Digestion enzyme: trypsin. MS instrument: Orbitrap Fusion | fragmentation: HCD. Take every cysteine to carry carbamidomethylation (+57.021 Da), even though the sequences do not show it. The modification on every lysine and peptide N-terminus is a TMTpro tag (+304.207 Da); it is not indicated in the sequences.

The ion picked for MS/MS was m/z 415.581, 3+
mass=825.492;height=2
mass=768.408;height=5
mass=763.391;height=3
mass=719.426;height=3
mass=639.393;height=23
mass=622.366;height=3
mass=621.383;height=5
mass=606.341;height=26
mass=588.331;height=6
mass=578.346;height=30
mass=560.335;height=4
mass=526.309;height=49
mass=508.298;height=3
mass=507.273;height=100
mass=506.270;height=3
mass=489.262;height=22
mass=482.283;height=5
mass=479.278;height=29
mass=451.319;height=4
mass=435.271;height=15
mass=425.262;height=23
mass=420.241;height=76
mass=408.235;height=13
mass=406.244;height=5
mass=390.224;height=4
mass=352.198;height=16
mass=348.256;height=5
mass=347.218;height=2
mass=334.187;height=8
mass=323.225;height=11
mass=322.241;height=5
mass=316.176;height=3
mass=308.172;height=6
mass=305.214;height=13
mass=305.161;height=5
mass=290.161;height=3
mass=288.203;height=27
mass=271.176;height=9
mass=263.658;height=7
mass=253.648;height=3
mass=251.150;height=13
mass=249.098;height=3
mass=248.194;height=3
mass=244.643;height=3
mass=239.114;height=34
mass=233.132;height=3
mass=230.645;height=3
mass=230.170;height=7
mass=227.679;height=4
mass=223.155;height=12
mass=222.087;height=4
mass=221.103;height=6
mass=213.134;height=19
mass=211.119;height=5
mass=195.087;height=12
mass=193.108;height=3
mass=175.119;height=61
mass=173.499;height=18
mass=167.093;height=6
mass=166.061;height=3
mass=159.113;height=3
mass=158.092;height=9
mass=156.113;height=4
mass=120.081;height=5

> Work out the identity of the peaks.
175.119 = y1 +R, 288.203 = y2 +L, 425.262 = y3 +H, 213.134 = y3^2+, 526.309 = y4 +T, 263.658 = y4^2+, 639.393 = y5 +L, 825.492 = y7 +SV, 420.241 = b1 +D, 507.273 = b2 +S, 606.341 = b3 +V, 719.426 = b4 +L, 158.092 = y1-17, 271.176 = y2-17, 408.235 = y3-17, 508.298 = y4-18, 621.383 = y5-18, 622.366 = y5-17, 489.262 = b2-18, 588.331 = b3-18, 578.346 = a3, 211.119 = int(TH-28), 221.103 = int(TH-18), 223.155 = int(HL-28), 239.114 = int(TH), 251.150 = int(HL), 334.187 = int(LTH-18), 352.198 = int(LTH), 305.214 = tag ion

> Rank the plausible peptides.
DSVLTHLR
Probability correct: 0.99

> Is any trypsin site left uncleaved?
The peptide contains none.

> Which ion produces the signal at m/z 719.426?
The m/z 719.426 peak is b4, meaning the first 4 residues (DSVL), charge 1+.